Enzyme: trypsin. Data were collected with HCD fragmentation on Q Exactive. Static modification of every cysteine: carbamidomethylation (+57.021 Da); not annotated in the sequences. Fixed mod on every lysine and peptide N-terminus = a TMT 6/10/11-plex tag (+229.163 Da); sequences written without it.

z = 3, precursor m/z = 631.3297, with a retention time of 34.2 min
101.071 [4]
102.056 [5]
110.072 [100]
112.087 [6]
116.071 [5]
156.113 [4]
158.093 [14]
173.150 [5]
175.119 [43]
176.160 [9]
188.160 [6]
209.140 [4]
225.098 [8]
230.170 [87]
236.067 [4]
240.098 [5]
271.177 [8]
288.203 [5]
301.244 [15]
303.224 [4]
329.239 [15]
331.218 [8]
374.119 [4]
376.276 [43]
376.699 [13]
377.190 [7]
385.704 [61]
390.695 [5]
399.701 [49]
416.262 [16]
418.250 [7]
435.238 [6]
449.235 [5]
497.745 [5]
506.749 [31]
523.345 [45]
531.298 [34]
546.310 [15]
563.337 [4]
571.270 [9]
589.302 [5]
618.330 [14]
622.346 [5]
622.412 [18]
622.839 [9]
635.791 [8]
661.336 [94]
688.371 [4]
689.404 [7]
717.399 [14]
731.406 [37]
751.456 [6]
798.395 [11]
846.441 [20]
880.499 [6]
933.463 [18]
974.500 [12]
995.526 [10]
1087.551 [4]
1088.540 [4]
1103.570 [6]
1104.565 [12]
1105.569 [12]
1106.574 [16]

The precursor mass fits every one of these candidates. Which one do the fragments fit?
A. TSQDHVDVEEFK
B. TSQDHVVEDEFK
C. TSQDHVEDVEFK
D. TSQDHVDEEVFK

TSQDHVDEEVFK, option D.

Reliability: 99%
Peak identities: 101.071 = imm(Q) | 102.056 = imm(E) | 110.072 = imm(H) | 230.170 = whole tag | 303.224 = a1 | 331.218 = b1 | 374.119 = internal DEE | 376.276 = y1 | 390.695 = b5-H2O^2+ | 399.701 = b5^2+ | 418.250 = b2 | 449.235 = b6^2+ | 497.745 = b7-H2O^2+ | 506.749 = b7^2+ | 523.345 = y2 | 546.310 = b3 | 571.270 = b8^2+ | 622.412 = y3 | 635.791 = b9^2+ | 661.336 = b4 | 751.456 = y4 | 798.395 = b5 | 880.499 = y5 | 995.526 = y6
Likely also present: VSDSVEQLR (2+, m/z 631.35): 175.119 = y1 | 288.203 = y2 | 416.262 = y3 | 531.298 = b3 | 618.330 = b4 | 717.399 = b5 | 731.406 = y6 | 846.441 = b6 | 933.463 = y8 | 974.500 = b7